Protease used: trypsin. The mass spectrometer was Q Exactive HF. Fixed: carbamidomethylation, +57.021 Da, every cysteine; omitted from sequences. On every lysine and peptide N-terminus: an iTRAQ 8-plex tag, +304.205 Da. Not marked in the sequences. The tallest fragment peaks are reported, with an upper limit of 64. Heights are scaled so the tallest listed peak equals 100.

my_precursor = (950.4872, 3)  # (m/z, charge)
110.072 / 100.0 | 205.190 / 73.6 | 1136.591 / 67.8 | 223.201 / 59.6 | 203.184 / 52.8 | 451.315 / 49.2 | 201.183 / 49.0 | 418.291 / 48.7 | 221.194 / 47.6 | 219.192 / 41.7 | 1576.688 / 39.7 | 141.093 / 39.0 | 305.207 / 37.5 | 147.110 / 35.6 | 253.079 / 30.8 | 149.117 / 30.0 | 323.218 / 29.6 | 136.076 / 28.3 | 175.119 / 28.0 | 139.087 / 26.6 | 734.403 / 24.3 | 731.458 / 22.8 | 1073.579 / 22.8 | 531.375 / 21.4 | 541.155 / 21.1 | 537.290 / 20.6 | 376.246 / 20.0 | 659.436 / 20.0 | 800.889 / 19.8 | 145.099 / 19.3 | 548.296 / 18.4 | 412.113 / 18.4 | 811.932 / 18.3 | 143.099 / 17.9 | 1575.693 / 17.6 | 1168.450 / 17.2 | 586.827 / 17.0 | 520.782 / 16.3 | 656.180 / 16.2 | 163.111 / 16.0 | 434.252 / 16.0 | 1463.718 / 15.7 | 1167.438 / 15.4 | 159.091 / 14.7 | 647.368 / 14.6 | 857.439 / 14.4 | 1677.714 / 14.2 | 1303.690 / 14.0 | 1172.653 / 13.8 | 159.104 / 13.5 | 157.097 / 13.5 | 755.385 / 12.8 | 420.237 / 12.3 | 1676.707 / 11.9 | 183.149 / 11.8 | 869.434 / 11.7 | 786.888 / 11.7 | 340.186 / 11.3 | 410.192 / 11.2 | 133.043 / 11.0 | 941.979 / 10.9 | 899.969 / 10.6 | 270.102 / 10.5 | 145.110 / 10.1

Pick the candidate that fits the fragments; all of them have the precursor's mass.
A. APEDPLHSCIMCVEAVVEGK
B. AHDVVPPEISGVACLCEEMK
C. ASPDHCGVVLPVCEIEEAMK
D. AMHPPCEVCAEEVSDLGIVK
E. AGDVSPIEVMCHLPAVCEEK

E, i.e. AGDVSPIEVMCHLPAVCEEK. Matched ions (b and y): 2 for A, 2 for B, 4 for C, 2 for D and 13 for E.

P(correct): 99%
Interpreted peaks: 451.315 y1; 869.434 y4; 1136.591 y7; 376.246 b1; 548.296 b3; 647.368 b4; 734.403 b5; 1073.579 b8; 1172.653 b9; 1303.690 b10; 1463.718 b11; 800.889 b12²⁺; 857.439 b13²⁺; 340.186 int. PIE; 110.072 imm H; 133.043 imm C(cam)